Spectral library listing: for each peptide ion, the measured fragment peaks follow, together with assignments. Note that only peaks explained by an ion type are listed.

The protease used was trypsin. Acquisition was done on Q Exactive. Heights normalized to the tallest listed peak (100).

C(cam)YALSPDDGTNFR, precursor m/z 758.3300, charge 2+
133.043 (10) = a1+
136.076 (8) = imm Y
175.119 (7) = y1+
185.129 (1) = internal AL
201.122 (3) = internal LS
235.108 (4) = internal YA
272.160 (3) = internal ALS
296.106 (80) = a2+
305.160 (1) = y2-NH3+
322.187 (3) = y2+
324.101 (45) = b2+
348.191 (2) = internal YAL
367.144 (1) = a3+
377.128 (4) = b3-H2O+
395.138 (100) = b3+
419.201 (1) = y3-NH3+
461.205 (4) = y8++
480.229 (3) = a4+
504.726 (1) = y9++
508.219 (3) = b4+
577.245 (1) = b5-H2O+
594.299 (44) = y5+
692.309 (1) = b6+
709.325 (25) = y6+
824.349 (7) = y7+
904.377 (4) = y8-NH3+
921.404 (75) = y8+
990.423 (3) = y9-H2O+
991.408 (3) = y9-NH3+
1008.437 (66) = y9+
1103.503 (2) = y10-H2O+
1121.523 (30) = y10+
1174.544 (1) = y11-H2O+
1192.558 (30) = y11+
Confidence: 99%